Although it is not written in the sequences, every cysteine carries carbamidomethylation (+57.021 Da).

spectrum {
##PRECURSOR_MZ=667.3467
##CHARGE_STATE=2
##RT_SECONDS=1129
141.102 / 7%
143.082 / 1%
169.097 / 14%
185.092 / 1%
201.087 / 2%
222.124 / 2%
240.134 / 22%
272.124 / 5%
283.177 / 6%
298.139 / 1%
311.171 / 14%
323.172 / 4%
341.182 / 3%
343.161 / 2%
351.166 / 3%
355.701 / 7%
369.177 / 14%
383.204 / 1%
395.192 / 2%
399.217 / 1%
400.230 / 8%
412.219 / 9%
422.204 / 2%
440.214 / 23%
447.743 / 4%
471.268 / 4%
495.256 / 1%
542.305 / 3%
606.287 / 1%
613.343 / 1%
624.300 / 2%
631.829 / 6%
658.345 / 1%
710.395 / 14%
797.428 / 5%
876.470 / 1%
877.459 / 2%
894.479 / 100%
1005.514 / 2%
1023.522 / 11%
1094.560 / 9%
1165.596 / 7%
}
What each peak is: 400.230 = y4; 471.268 = y5; 542.305 = y6; 613.343 = y7; 710.395 = y8; 355.701 = y8^2; 797.428 = y9; 399.217 = y9^2; 894.479 = y10; 447.743 = y10^2; 1023.522 = y11; 1094.560 = y12; 1165.596 = y13; 631.829 = y14^2; 169.097 = b2; 240.134 = b3; 311.171 = b4; 440.214 = b5; 624.300 = b7; 383.204 = y4-NH3; 876.470 = y10-H2O; 877.459 = y10-NH3; 1005.514 = y11-H2O; 222.124 = b3-H2O; 422.204 = b5-H2O; 606.287 = b7-H2O; 141.102 = a2; 283.177 = a4; 412.219 = a5; 658.345 = precursor-H2O^2; 143.082 = int(AA); 185.092 = int(PS); 201.087 = int(AE); 272.124 = int(AAE); 298.139 = int(AEP); 369.177 = int(PAAE); 495.256 = int(PSPAAA)
Matches:
  APAAEPSPAAAPAGR (confidence 99%)
Monoisotopic mass: 1332.6786 Da
Bond coverage: 11 of 14
Measured neutral mass: 1332.679 Da
Order taken from the database: P12-R15

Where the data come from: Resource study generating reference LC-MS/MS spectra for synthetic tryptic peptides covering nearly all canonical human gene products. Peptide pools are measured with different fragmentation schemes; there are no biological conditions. Experimental condition: run type: standard. Fragmentation by HCD. The sample consists of synthetic peptides.